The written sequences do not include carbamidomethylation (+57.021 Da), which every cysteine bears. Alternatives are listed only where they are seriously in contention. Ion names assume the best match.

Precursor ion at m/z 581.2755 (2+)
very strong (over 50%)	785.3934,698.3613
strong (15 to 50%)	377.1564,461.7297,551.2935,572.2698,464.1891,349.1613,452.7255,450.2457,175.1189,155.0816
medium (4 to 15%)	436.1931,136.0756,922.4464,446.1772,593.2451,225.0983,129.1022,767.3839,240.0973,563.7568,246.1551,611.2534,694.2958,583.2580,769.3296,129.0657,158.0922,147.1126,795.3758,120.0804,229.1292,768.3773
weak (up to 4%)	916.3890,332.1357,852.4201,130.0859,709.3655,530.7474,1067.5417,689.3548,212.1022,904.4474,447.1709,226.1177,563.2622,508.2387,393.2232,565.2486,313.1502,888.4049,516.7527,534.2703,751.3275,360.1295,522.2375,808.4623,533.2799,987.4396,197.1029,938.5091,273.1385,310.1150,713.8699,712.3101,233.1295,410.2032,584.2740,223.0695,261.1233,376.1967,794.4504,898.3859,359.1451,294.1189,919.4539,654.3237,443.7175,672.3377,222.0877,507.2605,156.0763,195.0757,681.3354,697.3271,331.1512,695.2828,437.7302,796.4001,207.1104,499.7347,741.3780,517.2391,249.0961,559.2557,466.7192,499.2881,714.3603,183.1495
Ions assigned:
mz,ion
175.1189,y1
246.1551,y2
393.2232,y3
450.2457,y4
551.2935,y5
698.3613,y6
785.3934,y7
922.4464,y8
461.7297,y8(2+)
240.0973,b2
377.1564,b3
464.1891,b4
611.2534,b5
712.3101,b6
769.3296,b7
916.3890,b8
987.4396,b9
158.0922,y1-NH3
229.1292,y2-NH3
376.1967,y3-NH3
533.2799,y5-H2O
534.2703,y5-NH3
681.3354,y6-NH3
767.3839,y7-H2O
904.4474,y8-H2O
452.7255,y8-H2O(2+)
516.7527,y9-H2O(2+)
222.0877,b2-H2O
223.0695,b2-NH3
359.1451,b3-H2O
360.1295,b3-NH3
446.1772,b4-H2O
593.2451,b5-H2O
694.2958,b6-H2O
695.2828,b6-NH3
898.3859,b8-H2O
212.1022,a2
349.1613,a3
436.1931,a4
583.2580,a5
888.4049,a8
572.2698,precursor-H2O(2+)
197.1029,internal-HS-CO
225.0983,internal-HS
120.0804,F immonium
Best candidate: [-17.0265]-QQHSFTGFAR
Chance of being right: 99%
Matched intensity: 79% | Protein match: Inter-alpha-trypsin inhibitor heavy chain 2 (itih2, A0A8C4NZU9) | Residues: 579-588 | Species: Dicentrarchus labrax | Residues whose order the peaks leave open: Q1-Q2

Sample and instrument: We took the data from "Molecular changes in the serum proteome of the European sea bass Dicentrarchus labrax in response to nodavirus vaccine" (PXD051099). The sample was taken from Dicentrarchus labrax. Conditions of this sample: material: blood serum. Proteolysis was carried out with trypsin. The spectra were recorded on Orbitrap Exploris 480.